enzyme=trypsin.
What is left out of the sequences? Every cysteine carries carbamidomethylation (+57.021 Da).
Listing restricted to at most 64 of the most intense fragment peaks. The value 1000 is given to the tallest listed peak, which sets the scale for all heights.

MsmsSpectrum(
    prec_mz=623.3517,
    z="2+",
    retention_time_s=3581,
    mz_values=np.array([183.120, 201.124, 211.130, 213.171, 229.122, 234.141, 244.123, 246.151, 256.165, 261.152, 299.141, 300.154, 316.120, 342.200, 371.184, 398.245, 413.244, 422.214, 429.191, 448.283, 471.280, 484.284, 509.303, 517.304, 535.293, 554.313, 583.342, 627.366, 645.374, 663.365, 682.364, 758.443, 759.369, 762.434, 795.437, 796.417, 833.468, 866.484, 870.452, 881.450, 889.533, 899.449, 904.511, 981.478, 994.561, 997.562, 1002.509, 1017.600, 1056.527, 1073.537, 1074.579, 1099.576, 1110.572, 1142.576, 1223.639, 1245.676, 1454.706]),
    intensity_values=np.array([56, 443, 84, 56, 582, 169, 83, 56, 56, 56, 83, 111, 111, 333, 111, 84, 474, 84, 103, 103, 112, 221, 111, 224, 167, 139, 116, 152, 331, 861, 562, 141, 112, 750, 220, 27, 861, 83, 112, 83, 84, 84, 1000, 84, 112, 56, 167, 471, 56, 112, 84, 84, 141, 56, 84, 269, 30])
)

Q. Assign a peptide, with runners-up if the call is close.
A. DILAAVSQTLSK (99%)

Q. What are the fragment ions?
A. 904.51 (y9); 663.37 (y6); 833.47 (y8); 762.43 (y7); 229.12 (b2); 413.24 (b4); 1017.60 (y10); 201.12 (a2); 342.20 (b3); 645.37 (y6-H2O); 484.28 (b5); 234.14 (y2); 583.34 (b6); 994.56 (b10-H2O); 509.30 (y10^2); 448.28 (y4); 899.45 (b9); 1099.58 (b11); 881.45 (b9-H2O); 256.17 (LAA internal)

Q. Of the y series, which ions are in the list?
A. y2, y4, y6, y7, y8, y9 and y10.

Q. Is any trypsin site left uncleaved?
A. Missed cleavages: none.

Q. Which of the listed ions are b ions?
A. b2, b3, b4, b5, b6, b9 and b11.